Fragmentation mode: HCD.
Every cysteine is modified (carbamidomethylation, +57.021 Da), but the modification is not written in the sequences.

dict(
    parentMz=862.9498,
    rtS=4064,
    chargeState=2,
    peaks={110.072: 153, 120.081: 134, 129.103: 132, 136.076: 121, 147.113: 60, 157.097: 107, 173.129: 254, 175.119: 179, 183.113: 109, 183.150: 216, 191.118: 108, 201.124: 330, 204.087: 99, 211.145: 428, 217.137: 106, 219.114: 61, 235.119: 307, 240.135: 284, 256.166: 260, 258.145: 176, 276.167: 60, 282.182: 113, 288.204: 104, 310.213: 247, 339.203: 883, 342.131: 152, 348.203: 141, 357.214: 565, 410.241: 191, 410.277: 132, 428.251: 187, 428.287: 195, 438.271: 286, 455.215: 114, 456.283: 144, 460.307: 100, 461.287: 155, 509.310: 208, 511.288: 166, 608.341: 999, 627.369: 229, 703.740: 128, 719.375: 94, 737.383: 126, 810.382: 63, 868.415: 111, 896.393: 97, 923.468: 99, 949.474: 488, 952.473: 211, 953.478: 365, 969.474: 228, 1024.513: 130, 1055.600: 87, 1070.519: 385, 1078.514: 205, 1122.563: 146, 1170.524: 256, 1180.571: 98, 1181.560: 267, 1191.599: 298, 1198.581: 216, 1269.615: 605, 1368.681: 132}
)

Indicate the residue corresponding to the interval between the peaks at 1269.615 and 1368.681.
The match is valine (V): gap 99.066, residue mass 99.068.

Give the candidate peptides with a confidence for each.
VGVTVAQTTMEPHLLE (prob. 99%)

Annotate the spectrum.
mz,ion
608.34,y5
339.20,b4-18
1269.62,y11
357.21,b4
1070.52,y9
201.12,int(VT)
235.12,int(PH)
438.27,b5-18
240.14,int(GVT-18)
1181.56,y10-17
256.17,b3
173.13,int(VT-28)
969.47,y8
1198.58,y10
509.31,b6-18
428.29,a5
258.15,int(GVT)
511.29,y4
461.29,int(PHLL)
110.07,Imm-H
456.28,b5
348.20,int(PHL)
1368.68,y12
129.10,a2
737.38,y6
183.11,int(VT-18)
157.10,b2
1180.57,y10-18
719.38,y6-18

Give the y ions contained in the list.
y4, y5, y6, y8, y9, y10, y11 and y12.

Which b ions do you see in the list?
b2, b3, b4 and b5.

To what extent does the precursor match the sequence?
m/z calculated: 862.9480. Resulting error: +2.1 ppm.